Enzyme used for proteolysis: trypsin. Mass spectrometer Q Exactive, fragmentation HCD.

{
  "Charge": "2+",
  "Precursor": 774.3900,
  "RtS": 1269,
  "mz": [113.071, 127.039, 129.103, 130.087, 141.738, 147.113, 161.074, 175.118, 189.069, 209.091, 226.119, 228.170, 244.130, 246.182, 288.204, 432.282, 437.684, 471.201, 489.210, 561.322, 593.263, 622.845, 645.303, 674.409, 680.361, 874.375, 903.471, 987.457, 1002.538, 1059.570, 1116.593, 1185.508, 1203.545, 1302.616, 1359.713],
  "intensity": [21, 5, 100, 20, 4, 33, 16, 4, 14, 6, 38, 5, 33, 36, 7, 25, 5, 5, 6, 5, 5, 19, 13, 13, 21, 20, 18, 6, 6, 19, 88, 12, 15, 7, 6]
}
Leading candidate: GMDKGGVNDLESVVK - firm
Elemental formula: C64H110N18O24S
Calculated mass: 1546.7661 Da
Mass error: -0.4 ppm
Bonds covered: 12 of 14
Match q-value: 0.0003
Observed mass: 1546.765 Da
Residues the ladder does not order: G1-M2, N8-D9
Fragment assignments: 129.103 y1-H2O, 130.087 y1-NH3, 147.113 y1, 161.074 a2, 189.069 b2, 228.170 y2-H2O, 244.130 int DK, 246.182 y2, 432.282 y4, 437.684 b9++, 471.201 b5-H2O, 489.210 b5, 561.322 y5, 593.263 b12-H2O++, 622.845 y12++, 645.303 b7, 674.409 y6, 680.361 y13++, 874.375 b9, 903.471 y8, 987.457 b10, 1002.538 y9, 1059.570 y10, 1116.593 y11, 1185.508 b12-H2O, 1203.545 b12, 1302.616 b13, 1359.713 y13